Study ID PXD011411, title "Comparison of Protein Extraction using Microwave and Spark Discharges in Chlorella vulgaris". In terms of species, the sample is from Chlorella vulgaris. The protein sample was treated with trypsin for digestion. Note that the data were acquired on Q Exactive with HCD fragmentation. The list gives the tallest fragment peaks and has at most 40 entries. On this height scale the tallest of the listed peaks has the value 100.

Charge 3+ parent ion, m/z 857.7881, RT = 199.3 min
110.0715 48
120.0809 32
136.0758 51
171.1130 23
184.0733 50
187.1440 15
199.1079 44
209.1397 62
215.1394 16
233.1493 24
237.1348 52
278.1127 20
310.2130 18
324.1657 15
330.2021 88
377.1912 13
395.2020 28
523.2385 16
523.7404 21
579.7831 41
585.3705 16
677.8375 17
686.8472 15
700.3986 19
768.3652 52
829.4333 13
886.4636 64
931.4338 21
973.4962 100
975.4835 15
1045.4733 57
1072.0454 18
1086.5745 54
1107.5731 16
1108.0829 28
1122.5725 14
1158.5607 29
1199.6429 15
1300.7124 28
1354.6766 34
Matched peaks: 233.1493 is y(2); 330.2021 is y(3); 585.3705 is y(5); 700.3986 is y(6); 829.4333 is y(7); 886.4636 is y(8); 973.4962 is y(9); 1086.5745 is y(10); 1300.7124 is y(12); 237.1348 is b(2); 324.1657 is b(3); 395.2020 is b(4); 768.3652 is b(7); 931.4338 is b(8); 1045.4733 is b(9); 523.2385 is b(9)²⁺; 1158.5607 is b(10); 579.7831 is b(10)²⁺; 686.8472 is b(12)²⁺; 1072.0454 is b(19)²⁺; 215.1394 is y(2)-H2O; 377.1912 is b(4)-H2O; 1354.6766 is b(12)-H2O; 677.8375 is b(12)-H2O²⁺; 209.1397 is a(2); 171.1130 is internal PT-CO; 199.1079 is internal PT; 278.1127 is internal YN; 110.0715 is imm. H; 120.0809 is imm. F; 136.0758 is imm. Y
Hits:
1. HVSAPFEYNLLTILSGEDRVPTL 0.99
PTMs: none
Mass error: +1.7 ppm
Backbone bonds with an ion: 18 of 22
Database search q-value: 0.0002
Source protein: Chlorophyll a-b binding protein, chloroplastic (D9Q98_000506, A0A9D4TYD8)
Organism: Chlorella vulgaris